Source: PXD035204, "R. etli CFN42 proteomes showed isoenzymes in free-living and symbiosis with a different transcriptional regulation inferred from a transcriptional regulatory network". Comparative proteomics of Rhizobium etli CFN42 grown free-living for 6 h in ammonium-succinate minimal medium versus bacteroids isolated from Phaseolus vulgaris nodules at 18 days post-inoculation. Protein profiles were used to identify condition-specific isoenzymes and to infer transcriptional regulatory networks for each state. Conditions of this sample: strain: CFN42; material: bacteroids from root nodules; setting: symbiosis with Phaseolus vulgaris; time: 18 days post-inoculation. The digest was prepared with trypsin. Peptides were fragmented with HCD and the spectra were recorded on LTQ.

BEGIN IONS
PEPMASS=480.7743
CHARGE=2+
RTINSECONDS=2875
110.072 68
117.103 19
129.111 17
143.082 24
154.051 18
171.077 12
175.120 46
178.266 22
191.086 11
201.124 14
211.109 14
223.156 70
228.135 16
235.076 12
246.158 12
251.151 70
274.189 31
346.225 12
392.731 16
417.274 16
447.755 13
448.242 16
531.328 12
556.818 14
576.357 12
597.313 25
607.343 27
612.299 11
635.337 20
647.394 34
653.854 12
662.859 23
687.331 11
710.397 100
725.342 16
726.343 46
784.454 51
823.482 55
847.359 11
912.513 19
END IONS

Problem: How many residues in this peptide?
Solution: Peptide length = 8 residues.

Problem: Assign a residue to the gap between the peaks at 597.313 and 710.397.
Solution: The gap amounts to 113.084; the matching residue is leucine or isoleucine (L/I) at residue mass 113.084.

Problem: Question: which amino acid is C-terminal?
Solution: Arginine, written R.

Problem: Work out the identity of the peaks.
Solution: y1 +R at 175.120, y5 at 597.313, y6 +L at 710.397, y7 +L at 823.482, b2 +HL at 251.151, b3-H2O at 346.225, a2 at 223.156, Imm-H at 110.072

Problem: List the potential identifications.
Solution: HLLDLGHR, probability 99%

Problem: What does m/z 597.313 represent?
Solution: What appears at m/z 597.313 is y5, namely the last 5 residues (DLGHR), charge 1+.

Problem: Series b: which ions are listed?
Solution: b2.

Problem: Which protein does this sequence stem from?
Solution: Probable transcriptional regulator protein, LacI family (RHE_CH03150, Q2K5H0), residues 181 to 188; it is shared, with other genes numbering 1.